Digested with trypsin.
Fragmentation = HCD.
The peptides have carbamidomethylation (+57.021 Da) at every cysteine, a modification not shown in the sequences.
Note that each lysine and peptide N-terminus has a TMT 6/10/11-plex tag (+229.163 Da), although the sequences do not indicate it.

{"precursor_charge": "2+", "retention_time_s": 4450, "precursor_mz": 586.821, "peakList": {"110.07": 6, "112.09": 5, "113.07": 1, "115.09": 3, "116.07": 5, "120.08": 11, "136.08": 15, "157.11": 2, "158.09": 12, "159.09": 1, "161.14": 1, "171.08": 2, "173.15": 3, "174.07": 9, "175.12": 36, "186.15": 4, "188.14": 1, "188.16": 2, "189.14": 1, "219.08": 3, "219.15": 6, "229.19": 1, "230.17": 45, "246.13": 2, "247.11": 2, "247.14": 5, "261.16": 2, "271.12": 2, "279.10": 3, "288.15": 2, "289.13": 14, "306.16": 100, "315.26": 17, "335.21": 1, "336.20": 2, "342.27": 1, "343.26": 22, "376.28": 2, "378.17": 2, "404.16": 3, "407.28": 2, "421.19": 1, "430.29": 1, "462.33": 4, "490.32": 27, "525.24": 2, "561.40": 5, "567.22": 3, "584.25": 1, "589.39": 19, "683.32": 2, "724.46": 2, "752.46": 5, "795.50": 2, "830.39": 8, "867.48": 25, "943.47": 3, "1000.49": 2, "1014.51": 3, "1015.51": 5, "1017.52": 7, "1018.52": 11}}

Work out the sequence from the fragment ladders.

Precursor record: m/z 586.821 | charge 2+ | neutral mass 1171.627 Da.

y series from the C-terminal end, starting value H2O + H+ (19.018):
y1 175.12: +156.10 = R
y2 306.16: +131.04 = M
y3 421.19: +115.03 = D
y4 584.25: +163.06 = Y
y5 683.32: +99.07 = V
y6 830.39: +147.07 = F
Delta (MH+ - last y): 342.24 = L/I with the terminal +229.16

Here is the b series, read from the N-terminus and starting from a proton (1.007):
b1 343.26: +342.25 = L/I with the terminal +229.16
b2 490.32: +147.06 = F
b3 589.39: +99.07 = V
b4 752.46: +163.07 = Y
b5 867.48: +115.02 = D
Gap between the last b ion and the whole peptide (MH+, less water): 287.14 = tentatively M + R, or T + W, order unknown

Result: IFVYDMR, 1171.626 Da (calculated). The mass differences alone cannot distinguish L from I.

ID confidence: firm, 99%
Explained peaks: y1 at 175.12 | y2 at 306.16 | y3 at 421.19 | y4 at 584.25 | y5 at 683.32 | y6 at 830.39 | b1 at 343.26 | b2 at 490.32 | b3 at 589.39 | b4 at 752.46 | b5 at 867.48 | y1-H2O at 157.11 | y1-NH3 at 158.09 | y2-H2O at 288.15 | y2-NH3 at 289.13 | y3-NH3 at 404.16 | y4-NH3 at 567.22 | a1 at 315.26 | a2 at 462.33 | a3 at 561.40 | a4 at 724.46 | int FV-CO at 219.15 | int FV at 247.14 | int YD at 279.10 | int VYD at 378.17 | int FVYD at 525.24 | immonium R-NH3 at 112.09 | immonium F at 120.08 | immonium Y at 136.08 | intact tag at 230.17